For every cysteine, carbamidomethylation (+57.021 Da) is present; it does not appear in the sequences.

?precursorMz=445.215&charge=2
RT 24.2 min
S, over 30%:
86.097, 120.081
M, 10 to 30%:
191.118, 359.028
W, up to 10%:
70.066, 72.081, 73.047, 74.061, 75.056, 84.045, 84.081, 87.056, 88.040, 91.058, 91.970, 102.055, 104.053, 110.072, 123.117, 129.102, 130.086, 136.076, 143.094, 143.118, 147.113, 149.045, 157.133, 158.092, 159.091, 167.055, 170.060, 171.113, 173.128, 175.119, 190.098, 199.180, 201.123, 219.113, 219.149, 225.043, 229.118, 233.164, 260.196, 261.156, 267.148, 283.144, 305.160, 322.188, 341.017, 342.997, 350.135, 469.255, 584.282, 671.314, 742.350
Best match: FASDFFR
Posterior probability: 0.99
Modified residues: none
Molecular formula: C43H56N10O11
Calculated mass: 888.4130 Da
Share of listed intensity explained: 51%
Neutral mass: 888.415 Da
Peaks accounted for: 120.081 = immonium F; 191.118 = a2; 175.119 = y1; 469.255 = y3; 219.113 = b2; 671.314 = y5; 158.092 = y1-NH3; 742.350 = y6; 305.160 = y2-NH3; 88.040 = immonium D; 584.282 = y4; 350.135 = int. SDF; 322.188 = y2

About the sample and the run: Protease used: trypsin. Setup: Q Exactive, HCD.